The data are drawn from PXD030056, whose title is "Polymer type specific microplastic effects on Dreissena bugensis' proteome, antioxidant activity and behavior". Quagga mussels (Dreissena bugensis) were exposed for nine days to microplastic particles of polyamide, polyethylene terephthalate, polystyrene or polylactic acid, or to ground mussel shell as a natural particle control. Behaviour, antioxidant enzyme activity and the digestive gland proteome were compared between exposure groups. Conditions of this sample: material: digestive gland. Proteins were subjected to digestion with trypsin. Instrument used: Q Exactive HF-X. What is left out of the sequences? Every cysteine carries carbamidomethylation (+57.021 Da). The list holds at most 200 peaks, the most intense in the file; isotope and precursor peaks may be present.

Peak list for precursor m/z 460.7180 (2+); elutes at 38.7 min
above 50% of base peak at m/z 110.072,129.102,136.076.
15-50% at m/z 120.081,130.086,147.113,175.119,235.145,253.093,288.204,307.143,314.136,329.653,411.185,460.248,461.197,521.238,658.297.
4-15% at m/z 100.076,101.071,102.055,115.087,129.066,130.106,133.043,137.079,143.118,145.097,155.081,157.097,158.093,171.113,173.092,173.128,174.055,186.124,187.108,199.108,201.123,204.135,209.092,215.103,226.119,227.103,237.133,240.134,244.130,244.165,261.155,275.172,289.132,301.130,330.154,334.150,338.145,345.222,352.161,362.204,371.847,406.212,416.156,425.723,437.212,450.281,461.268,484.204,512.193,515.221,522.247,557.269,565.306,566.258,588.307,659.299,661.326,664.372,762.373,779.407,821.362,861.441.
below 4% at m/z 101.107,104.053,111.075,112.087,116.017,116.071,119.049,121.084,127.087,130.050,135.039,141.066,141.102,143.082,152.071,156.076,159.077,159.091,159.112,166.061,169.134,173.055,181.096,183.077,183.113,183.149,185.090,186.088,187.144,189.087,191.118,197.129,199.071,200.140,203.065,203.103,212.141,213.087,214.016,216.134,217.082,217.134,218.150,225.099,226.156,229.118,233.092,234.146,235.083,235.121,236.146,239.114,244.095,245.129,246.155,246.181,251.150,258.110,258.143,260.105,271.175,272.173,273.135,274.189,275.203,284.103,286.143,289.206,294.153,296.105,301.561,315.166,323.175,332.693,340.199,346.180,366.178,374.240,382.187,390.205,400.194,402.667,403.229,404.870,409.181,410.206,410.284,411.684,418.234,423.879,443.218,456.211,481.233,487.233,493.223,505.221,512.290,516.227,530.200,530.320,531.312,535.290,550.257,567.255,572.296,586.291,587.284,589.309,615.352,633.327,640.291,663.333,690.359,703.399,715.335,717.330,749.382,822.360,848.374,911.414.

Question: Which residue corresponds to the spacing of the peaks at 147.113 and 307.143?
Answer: Observed 160.030, residue mass 160.031, matched to cysteine (C) with carbamidomethylation.

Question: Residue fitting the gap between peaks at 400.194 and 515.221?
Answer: The peaks are 115.027 apart, matching aspartate (D) with residue mass 115.027.

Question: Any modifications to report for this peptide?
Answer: Modifications to report: none.

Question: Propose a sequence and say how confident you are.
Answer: VYHDVCK
How sure: firm

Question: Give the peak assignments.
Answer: y1-H2O = 129.102, Imm-Y = 136.076, Imm-H = 110.072, y5++ = 329.653, y5 = 658.297, y1 = 147.113, a2 = 235.145, y1-NH3 = 130.086, y4 = 521.238, y2 = 307.143, y6++ = 411.185, internal HDV = 352.161, Imm-C(cam) = 133.043, y3 = 406.212, y5++ 13C = 330.154, b4 = 515.221, y6 = 821.362, y5 13C = 659.299, y1-H2O 13C = 130.106, internal YHD = 416.156, internal HDVC = 512.193, y2-H2O = 289.132, y4 13C = 522.247, Imm-Y 13C = 137.079, b3 = 400.194, y6++ 13C = 411.684, y5-H2O = 640.291, b3-H2O = 382.187, b4 13C = 516.227, b2-H2O = 245.129, y6-NH3++ = 402.667, Imm-K = 101.107, y6 13C = 822.360, a2 13C = 236.146, a4 = 487.233, Imm-H 13C = 111.075

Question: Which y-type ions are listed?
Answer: y1, y2, y3, y4, y5 and y6.

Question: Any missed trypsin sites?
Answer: Missed sites: 0.